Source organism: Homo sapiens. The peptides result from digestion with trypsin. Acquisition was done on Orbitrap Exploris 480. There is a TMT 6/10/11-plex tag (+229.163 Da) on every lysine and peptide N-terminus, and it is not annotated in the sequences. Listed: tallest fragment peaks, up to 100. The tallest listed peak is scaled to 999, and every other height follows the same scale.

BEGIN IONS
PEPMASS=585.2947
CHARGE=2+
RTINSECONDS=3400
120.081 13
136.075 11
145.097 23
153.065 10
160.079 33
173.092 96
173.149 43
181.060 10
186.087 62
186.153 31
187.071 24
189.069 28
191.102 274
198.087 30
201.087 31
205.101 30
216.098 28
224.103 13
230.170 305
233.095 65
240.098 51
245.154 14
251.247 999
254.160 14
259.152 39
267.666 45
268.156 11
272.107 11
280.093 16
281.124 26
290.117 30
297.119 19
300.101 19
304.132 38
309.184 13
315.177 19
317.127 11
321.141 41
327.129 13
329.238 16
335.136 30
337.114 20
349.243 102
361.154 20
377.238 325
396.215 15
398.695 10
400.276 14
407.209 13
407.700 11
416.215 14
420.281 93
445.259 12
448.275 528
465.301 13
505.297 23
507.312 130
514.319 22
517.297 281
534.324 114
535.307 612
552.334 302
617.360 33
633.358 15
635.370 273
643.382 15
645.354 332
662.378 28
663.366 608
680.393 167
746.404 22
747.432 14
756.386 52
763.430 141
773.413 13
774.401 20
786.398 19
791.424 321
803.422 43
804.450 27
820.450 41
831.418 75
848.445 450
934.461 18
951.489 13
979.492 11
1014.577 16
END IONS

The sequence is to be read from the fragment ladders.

For precursor m/z 585.2947 and charge 2+: neutral mass 1168.575 Da.

The b ladder begins at 1.007 (a proton) and is read from the N-terminus:
b1 377.238: +376.231 = F with the terminal +229.16
b2 448.275: +71.037 = A
b3 535.307: +87.032 = S
b4 663.366: +128.059 = Q
b5 791.424: +128.058 = Q
b6 848.445: +57.021 = G
b7 979.492: +131.047 = M
From the final b ion to the whole peptide (MH+ minus water): 172.08 = tentatively A + T, order unknown

Combined: FASQQGM<gap 172.08>. These steps give only the mass of each gap.

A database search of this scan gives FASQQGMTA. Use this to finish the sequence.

- TA: calculated 172.085, observed 172.08
Its calculated mass is 1168.575 Da, and the precursor gives 1168.575.

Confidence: firm
Ion assignments: 191.102 [y2]; 377.238 [b1]; 448.275 [b2]; 535.307 [b3]; 663.366 [b4]; 791.424 [b5]; 848.445 [b6]; 979.492 [b7]; 173.092 [y2-H2O]; 304.132 [y3-H2O]; 361.154 [y4-H2O]; 517.297 [b3-H2O]; 645.354 [b4-H2O]; 773.413 [b5-H2O]; 774.401 [b5-NH3]; 831.418 [b6-NH3]; 349.243 [a1]; 420.281 [a2]; 507.312 [a3]; 635.370 [a4]; 763.430 [a5]; 820.450 [a6]; 951.489 [a7]; 186.087 [internal QG]; 189.069 [internal GM]; 198.087 [internal SQ-H2O]; 205.101 [internal MT-CO]; 216.098 [internal SQ]; 233.095 [internal MT]; 272.107 [internal GMT-H2O]; 290.117 [internal GMT]; 317.127 [internal QGM]; 120.081 [imm(F)]; 230.170 [tag ion]